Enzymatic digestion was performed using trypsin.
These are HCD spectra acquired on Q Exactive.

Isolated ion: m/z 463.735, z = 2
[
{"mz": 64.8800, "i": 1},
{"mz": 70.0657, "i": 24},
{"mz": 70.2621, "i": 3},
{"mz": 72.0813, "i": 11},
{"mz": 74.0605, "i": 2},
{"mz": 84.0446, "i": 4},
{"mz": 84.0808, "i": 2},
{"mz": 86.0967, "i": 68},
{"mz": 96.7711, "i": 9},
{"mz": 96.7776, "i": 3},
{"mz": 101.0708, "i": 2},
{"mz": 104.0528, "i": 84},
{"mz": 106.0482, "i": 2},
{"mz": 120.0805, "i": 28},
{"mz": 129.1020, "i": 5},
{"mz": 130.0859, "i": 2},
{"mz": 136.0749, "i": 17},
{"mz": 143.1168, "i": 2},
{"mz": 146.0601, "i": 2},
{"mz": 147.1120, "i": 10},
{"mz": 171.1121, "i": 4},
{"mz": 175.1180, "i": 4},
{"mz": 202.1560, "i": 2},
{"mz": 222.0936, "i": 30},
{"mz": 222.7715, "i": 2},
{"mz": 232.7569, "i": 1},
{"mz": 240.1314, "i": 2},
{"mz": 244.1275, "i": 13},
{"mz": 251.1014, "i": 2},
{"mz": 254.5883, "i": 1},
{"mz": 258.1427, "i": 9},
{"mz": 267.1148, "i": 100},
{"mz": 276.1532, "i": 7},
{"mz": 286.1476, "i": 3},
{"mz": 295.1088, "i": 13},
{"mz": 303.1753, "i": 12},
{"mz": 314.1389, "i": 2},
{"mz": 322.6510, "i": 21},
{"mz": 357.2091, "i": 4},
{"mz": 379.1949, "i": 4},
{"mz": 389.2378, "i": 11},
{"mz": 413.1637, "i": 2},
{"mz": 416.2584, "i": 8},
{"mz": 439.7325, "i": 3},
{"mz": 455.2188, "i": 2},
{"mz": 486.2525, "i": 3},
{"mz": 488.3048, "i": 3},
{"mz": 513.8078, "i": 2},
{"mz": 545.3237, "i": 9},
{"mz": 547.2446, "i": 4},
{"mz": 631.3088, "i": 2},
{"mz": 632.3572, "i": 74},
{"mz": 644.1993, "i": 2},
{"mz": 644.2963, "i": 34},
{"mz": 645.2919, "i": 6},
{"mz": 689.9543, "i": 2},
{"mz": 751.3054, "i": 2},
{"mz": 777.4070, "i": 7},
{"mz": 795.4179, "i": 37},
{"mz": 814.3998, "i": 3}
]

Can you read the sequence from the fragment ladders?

Precursor: m/z 463.735; charge: 2+; neutral mass: 925.455 Da.

Reading the y ions from the C-terminus, with water plus a proton (19.018) as the start:
y1 147.1120: +128.0942 = K
y2 276.1532: +129.0412 = E
y3 389.2378: +113.0846 = L/I
y4 488.3048: +99.0670 = V
y5 545.3237: +57.0189 = G
y6 632.3572: +87.0335 = S
y7 795.4179: +163.0607 = Y
Delta mass, final y ion to intact peptide (MH+): 131.04 = M

The sequence assigned to this spectrum is MYSGVLEK, and its computed mass is 925.458 Da. Caveat: nothing in these steps tells L from I.

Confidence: 99%
Fragment assignments:
mz,ion
72.0813,imm. V
84.0446,imm. E-H2O
84.0808,imm. K-NH3
86.0967,imm. L/I
104.0528,imm. M
129.1020,y1-H2O
130.0859,y1-NH3
136.0749,imm. Y
147.1120,y1
244.1275,SGV internal
251.1014,YS internal
258.1427,y2-H2O
267.1148,a2
276.1532,y2
295.1088,b2
357.2091,SGVL internal
389.2378,y3
455.2188,p-NH3++
488.3048,y4
545.3237,y5
632.3572,y6
777.4070,y7-H2O
795.4179,y7